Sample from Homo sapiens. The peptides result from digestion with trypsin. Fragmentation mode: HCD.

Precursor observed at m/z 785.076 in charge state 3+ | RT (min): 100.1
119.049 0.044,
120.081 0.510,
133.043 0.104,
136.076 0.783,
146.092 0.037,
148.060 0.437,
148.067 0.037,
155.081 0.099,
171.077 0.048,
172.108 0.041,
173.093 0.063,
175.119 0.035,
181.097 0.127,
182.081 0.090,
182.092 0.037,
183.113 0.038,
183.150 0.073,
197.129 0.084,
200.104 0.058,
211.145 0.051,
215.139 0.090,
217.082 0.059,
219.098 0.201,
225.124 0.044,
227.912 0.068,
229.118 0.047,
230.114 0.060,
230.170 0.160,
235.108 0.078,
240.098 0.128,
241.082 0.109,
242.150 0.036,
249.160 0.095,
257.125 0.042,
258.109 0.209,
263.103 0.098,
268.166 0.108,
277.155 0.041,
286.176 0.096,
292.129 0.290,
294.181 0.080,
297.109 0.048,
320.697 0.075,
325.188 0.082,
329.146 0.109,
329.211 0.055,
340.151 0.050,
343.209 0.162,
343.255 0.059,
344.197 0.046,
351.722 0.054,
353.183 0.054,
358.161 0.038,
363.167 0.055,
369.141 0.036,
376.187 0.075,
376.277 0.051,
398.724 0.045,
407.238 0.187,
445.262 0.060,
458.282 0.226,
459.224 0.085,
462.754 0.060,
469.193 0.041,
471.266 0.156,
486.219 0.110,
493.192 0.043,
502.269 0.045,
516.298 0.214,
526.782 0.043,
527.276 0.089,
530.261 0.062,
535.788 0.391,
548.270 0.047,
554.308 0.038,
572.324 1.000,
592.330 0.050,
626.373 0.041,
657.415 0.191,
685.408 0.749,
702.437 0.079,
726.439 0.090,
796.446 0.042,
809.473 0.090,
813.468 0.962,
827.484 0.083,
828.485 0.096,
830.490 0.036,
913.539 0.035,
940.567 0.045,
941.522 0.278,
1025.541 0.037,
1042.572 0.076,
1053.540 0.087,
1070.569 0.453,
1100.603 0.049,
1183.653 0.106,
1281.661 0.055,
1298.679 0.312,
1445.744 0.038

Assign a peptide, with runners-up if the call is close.
[+229.1629]-LDNLQQEIDFLTALYQAE
Posterior probability: 0.99

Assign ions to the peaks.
{"120.081": "imm F", "136.076": "imm Y", "148.060": "y1", "155.081": "TA-H2O internal", "172.108": "QA-CO internal", "173.093": "TA internal", "197.129": "LT-H2O internal", "200.104": "QA internal", "215.139": "LT internal", "219.098": "y2", "229.118": "ID internal", "230.114": "QE-CO internal", "230.170": "intact tag", "235.108": "DF-CO internal", "240.098": "QE-H2O internal", "242.150": "LQ internal", "249.160": "LY-CO internal", "257.125": "QQ internal", "258.109": "QE internal", "263.103": "DF internal", "268.166": "LTA-H2O internal", "277.155": "LY internal", "286.176": "LTA internal", "292.129": "YQ internal", "329.146": "y3-H2O", "340.151": "EID-H2O internal", "343.255": "b1", "358.161": "EID internal", "363.167": "YQA internal", "376.187": "IDF internal", "458.282": "b2", "486.219": "QEID internal", "493.192": "y4-NH3", "572.324": "b3", "657.415": "a4", "685.408": "b4", "796.446": "b5-NH3", "813.468": "b5", "941.522": "b6", "1042.572": "a7", "1053.540": "b7-NH3", "1070.569": "b7", "1183.653": "b8", "1281.661": "b9-NH3", "1298.679": "b9", "1445.744": "b10"}

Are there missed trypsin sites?
Missed cleavages: none.